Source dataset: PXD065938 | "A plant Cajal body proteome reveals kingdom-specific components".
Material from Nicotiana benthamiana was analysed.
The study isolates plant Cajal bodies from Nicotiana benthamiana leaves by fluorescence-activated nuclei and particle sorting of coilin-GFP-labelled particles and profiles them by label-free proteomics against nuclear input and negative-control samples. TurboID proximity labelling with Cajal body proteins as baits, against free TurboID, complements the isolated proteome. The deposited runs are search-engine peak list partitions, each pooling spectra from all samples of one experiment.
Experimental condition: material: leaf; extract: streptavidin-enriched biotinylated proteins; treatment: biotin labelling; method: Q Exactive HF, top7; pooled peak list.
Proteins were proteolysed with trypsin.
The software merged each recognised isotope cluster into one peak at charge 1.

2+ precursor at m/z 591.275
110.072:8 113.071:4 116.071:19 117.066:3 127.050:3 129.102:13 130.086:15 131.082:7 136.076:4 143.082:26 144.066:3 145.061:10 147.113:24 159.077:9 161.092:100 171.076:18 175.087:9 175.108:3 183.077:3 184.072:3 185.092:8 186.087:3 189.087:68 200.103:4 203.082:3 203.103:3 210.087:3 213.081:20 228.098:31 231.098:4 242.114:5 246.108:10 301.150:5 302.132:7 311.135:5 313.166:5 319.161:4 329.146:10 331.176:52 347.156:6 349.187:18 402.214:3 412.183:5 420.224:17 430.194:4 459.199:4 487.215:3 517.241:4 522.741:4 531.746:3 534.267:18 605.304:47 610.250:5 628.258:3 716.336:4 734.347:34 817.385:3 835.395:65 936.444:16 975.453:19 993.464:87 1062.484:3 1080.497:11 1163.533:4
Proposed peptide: TGSTTDGFGNPK
Assignment confidence: 99%
Modifications: none
Elemental formula: C49H76N14O20
Cleavages seen: 6 of 11
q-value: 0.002
Protein match: Uncharacterized protein LOC142164027 (LOC142164027, A0AC58RX26)
Neutral mass: 1180.535 Da
Peak annotations:
835.395 → y8
734.347 → y7
228.098 → b3-H2O
147.113 → y1
936.444 → y9
130.086 → y1-NH3
129.102 → y1-H2O
1080.497 → y11
246.108 → b3
329.146 → b4-H2O
159.077 → b2
131.082 → a2
347.156 → b4
319.161 → a4
716.336 → y7-H2O
430.194 → b5-H2O
1062.484 → y11-H2O
531.746 → y11-H2O²⁺
817.385 → y8-H2O